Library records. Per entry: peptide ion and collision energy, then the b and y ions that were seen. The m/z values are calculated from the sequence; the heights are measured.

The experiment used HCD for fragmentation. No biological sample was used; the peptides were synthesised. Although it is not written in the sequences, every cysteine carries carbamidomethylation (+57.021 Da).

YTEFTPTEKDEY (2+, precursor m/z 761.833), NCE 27
881.389 [100] = y7; 265.118 [41] = b2; 982.436 [31] = y8;
394.161 [29] = b3; 182.081 [20] = y1; 554.246 [18] = y4;
1129.505 [16] = y9; 1258.547 [15] = y10; 642.277 [11] = b5;
541.229 [11] = b4; 441.198 [9] = y7^2; 683.288 [8] = y5;
1341.584 [6] = b11; 784.336 [6] = y6; 671.296 [5] = b11^2;
1359.595 [4] = y11; 1212.542 [4] = b10; 491.722 [3] = y8^2;
606.775 [2] = b10^2; 311.124 [2] = y2; 426.151 [1] = y3;
969.420 [1] = b8; 739.330 [1] = b6; 629.777 [1] = y10^2;
680.301 [1] = y11^2

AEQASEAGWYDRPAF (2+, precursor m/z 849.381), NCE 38
1011.468 [100] = y8; 490.277 [78] = y4; 1082.505 [73] = y9;
1298.580 [63] = y11; 201.087 [54] = b2; 329.146 [53] = b3;
768.367 [53] = y6; 1211.548 [39] = y10; 1369.617 [38] = y12;
334.176 [28] = y3; 954.447 [20] = y7; 400.183 [16] = b4;
166.086 [11] = y1

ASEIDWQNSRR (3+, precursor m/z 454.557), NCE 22
602.297 [100] = y9^2; 645.813 [57] = y10^2; 537.776 [54] = y8^2;
481.234 [32] = y7^2; 159.076 [18] = b2; 423.720 [17] = y6^2;
288.119 [5] = b3; 330.680 [3] = y5^2; 401.203 [2] = b4;
266.651 [1] = y4^2; 175.119 [1] = y1; 516.230 [1] = b5